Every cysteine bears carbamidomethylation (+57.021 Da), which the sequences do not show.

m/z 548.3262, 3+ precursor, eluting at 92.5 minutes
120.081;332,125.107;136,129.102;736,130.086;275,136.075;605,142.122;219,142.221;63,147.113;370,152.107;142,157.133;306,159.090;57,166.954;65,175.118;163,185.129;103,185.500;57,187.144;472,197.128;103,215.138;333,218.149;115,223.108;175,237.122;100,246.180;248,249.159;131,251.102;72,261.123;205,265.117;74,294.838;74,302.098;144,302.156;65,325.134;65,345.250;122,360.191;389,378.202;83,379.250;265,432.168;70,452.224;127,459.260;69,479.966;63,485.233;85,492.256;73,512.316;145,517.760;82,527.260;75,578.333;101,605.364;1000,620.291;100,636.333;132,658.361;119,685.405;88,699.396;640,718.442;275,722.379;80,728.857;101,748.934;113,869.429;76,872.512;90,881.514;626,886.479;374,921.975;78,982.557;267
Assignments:
* 147.113 = y(1)
* 246.180 = y(2)
* 379.250 = y(6)^2+
* 872.512 = y(7)
* 658.361 = b(6)
* 886.479 = b(8)
* 578.333 = b(10)^2+
* 699.396 = b(12)^2+
* 748.934 = b(13)^2+
* 129.102 = y(1)-H2O
* 130.086 = y(1)-NH3
* 512.316 = internal LRLE
* 120.081 = imm F
Rank 1: RFPIGSIDLRLEVK
Reliability: 0.90
Mods: none; Elemental formula: C75H127N21O20; Calculated monoisotopic mass: 1641.9566 Da; Cleavages seen: 6 of 13; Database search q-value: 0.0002; Protein: lipoate--protein ligase (BATR1942_02735, A0ABM5LUJ0); Location: 256-269; Measured neutral mass: 1641.957 Da; Order not shown by the fragments: R1-S6, L9-R10, L11-E12

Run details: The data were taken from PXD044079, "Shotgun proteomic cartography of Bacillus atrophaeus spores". The sample derives from Bacillus atrophaeus ATCC 9372. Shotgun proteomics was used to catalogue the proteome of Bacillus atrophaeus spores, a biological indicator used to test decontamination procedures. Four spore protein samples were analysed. Spore proteins briefly migrated on SDS-PAGE, excised as a single band, trypsin digested, and analysed by LC-MS/MS on a Q Exactive HF. Sample details: strain: ATCC 9372; material: spores; extract: SDS-PAGE single band, trypsin digest. Digestion of the proteins employed trypsin. The mass spectrometer used for acquisition was Q Exactive HF.